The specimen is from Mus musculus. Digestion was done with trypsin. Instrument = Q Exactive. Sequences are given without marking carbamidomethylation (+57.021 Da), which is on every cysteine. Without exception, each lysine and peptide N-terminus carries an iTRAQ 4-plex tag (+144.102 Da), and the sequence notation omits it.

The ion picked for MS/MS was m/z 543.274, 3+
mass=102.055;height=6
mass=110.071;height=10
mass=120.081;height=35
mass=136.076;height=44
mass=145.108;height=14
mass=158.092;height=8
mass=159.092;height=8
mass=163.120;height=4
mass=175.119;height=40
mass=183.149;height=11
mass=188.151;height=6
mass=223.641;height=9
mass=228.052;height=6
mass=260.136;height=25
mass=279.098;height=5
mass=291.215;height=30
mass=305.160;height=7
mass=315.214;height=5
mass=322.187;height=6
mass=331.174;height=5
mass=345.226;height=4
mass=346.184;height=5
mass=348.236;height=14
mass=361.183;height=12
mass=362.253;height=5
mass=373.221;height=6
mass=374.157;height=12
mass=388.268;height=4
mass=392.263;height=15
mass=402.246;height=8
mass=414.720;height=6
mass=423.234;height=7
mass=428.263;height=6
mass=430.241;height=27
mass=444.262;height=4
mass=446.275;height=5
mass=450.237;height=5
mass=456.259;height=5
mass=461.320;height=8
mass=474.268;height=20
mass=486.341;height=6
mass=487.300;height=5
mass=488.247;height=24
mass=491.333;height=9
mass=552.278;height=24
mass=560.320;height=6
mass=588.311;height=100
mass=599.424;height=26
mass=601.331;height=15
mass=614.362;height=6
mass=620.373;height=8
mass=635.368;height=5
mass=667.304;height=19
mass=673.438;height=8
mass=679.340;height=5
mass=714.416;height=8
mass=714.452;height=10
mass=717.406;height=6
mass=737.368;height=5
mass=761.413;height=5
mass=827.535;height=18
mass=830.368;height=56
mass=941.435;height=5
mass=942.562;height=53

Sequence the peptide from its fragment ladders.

With a charge of 3+, the precursor at m/z 543.274 amounts to 1626.800 Da as a neutral molecule.

Start at 19.018 (water plus a proton) and follow the y series from the C-terminus:
y1 175.119: +156.101 = R
y2 322.187: +147.068 = F
y3 423.234: +101.047 = T
y4 552.278: +129.044 = E
y5 667.304: +115.026 = D
y6 830.368: +163.064 = Y
From the last y ion to the whole peptide (MH+): 797.44 = a gap that this step does not resolve

Starting from a proton (1.007), the b series reads from the N-terminus:
b1 260.136: +259.129 = D with the terminal +144.10
b2 361.183: +101.047 = T
b3 474.268: +113.085 = L/I
b4 588.311: +114.043 = N

Given the precursor mass, the b ion at 588.311 and the y ion at 830.368 break bonds that are 210.14 apart: a gap, perhaps L/I + P

The steps fix DTLN[gap 210.14]YDETFR, where a mass stands for residues that they leave open. L = Leu or Ile.

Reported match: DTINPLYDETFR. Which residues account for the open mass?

PL accounts for the 210.14 gap (calc. 210.137).
The whole peptide comes to 1626.801 Da, against 1626.800 measured.

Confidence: 99%
Ion assignments:
175.119: y1+
322.187: y2+
423.234: y3+
552.278: y4+
667.304: y5+
830.368: y6+
260.136: b1+
361.183: b2+
474.268: b3+
588.311: b4+
158.092: y1-NH3+
305.160: y2-NH3+
456.259: b3-H2O+
446.275: a3+
560.320: a4+
279.098: int. YD
488.247: int. NPLY
102.055: Imm-E
120.081: Imm-F
136.076: Imm-Y
145.108: whole tag